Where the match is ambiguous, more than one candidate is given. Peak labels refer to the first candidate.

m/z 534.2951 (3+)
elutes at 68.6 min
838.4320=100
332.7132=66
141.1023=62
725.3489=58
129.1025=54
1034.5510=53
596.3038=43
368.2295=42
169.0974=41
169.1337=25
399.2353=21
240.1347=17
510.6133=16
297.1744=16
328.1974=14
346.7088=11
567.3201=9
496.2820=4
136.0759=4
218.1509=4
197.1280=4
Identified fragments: y7 838.4320; a2 141.1023; y6 725.3489; y1-H2O 129.1025; y9 1034.5510; y5 596.3038; internal PAAK 368.2295; b2 169.0974; internal PV-CO 169.1337; internal AAKQ 399.2353; b3 240.1347; y14(3+) 510.6133; y3-H2O 328.1974; b6 567.3201; imm. Y 136.0759; y2 218.1509; internal PV 197.1280
Interpretation: APAAKQPVLESYQAK
Confidence in the match: confident
Modified residues: none | Matched intensity: 85% | Cleavages seen: 8 of 14

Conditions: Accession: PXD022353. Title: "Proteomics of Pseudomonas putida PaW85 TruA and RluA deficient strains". The biological source of the sample is Pseudomonas putida KT2440. Experimental condition: strain: PaW85 (KT2440 isogenic); material: whole cells; genotype: wild type; medium: M9 glucose + casamino acids; time: mid-log phase. The sample was digested using trypsin. Recorded on LTQ Orbitrap XL.